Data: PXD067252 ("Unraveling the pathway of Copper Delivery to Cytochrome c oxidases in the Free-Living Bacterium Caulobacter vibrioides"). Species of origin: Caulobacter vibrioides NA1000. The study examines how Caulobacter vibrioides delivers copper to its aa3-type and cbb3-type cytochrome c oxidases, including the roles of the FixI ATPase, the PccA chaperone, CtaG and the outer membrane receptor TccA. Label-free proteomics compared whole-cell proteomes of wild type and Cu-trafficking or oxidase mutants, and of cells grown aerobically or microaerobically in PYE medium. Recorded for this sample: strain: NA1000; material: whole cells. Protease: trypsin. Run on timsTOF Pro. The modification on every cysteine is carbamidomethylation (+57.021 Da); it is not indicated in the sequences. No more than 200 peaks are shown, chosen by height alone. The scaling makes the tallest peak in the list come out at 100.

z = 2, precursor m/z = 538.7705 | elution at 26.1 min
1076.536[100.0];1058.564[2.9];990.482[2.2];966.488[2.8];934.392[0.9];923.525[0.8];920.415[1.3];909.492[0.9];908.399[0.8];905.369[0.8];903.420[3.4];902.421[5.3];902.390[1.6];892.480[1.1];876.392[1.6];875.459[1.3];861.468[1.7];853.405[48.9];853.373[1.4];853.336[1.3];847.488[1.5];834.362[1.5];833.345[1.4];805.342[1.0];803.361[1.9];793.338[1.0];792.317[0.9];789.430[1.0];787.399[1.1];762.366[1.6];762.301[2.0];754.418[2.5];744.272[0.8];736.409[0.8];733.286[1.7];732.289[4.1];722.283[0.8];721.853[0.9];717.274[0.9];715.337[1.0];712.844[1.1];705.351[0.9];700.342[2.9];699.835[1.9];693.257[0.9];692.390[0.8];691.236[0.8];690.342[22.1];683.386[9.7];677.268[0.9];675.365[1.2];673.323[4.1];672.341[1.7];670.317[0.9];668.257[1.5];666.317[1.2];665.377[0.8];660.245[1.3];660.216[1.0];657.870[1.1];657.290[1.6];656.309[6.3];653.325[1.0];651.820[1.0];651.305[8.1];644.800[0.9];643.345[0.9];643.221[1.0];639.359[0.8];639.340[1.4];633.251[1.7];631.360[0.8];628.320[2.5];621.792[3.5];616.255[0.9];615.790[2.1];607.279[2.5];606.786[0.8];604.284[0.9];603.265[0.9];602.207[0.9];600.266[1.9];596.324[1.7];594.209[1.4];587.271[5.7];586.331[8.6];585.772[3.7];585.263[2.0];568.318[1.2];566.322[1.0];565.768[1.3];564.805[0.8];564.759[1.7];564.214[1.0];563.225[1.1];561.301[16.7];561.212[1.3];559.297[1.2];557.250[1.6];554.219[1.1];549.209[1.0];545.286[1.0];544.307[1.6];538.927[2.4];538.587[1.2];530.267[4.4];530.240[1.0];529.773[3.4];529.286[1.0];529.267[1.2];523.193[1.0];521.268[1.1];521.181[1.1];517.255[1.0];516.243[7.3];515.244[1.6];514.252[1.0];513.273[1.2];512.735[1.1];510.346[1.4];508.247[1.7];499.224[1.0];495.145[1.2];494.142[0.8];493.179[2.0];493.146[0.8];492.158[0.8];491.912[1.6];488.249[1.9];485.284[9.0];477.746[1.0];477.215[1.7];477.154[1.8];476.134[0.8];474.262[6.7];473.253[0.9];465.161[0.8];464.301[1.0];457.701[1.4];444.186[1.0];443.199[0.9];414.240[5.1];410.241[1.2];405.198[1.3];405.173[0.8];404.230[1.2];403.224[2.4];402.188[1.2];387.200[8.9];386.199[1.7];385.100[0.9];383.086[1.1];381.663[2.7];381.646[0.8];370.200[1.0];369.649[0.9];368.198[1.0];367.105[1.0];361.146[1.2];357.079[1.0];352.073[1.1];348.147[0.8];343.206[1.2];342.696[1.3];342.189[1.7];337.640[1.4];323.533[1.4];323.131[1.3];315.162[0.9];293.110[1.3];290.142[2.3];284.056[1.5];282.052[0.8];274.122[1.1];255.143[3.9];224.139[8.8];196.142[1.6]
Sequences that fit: unassigned
Neutral mass: 1075.526 Da